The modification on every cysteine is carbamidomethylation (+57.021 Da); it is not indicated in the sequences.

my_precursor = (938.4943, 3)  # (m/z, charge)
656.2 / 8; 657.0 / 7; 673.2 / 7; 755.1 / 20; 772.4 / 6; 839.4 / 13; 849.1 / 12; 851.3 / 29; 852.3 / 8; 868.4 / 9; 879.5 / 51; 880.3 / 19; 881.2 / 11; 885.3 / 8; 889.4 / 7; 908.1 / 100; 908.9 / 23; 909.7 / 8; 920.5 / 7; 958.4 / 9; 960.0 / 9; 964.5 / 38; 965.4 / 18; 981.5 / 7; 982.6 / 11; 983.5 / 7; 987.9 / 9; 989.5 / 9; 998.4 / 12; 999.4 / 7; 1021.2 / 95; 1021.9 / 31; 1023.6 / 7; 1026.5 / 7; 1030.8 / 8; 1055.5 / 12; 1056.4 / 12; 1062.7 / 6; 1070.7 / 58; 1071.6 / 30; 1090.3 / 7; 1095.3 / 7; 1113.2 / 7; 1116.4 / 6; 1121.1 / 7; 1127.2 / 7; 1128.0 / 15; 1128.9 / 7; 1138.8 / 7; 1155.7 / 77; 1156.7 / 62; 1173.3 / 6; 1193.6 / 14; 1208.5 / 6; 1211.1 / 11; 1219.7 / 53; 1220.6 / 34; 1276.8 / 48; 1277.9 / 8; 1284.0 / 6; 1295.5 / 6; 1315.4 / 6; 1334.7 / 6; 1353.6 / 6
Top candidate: FNIQGLVIIGGFEAYTGGLELMEGRK at M+1
Match confidence: 0.40
Next best: none
Ion assignments: 908.1: y17(2+), 1021.2: y19(2+), 1155.7: y22(2+), 1070.7: y20(2+), 1219.7: y23(2+), 879.5: y16(2+), 964.5: y18(2+), 851.3: y15(2+) or y24(3+), 1055.5: b10, 998.4: b9, 1127.2: y21(2+), 981.5: b9-NH3, 999.4: b9 iso1, 772.4: b7, 1353.6: y12

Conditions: Protease: trypsin. The fragmentation method was CID. The fragment scans are low resolution (about ±0.5 m/z).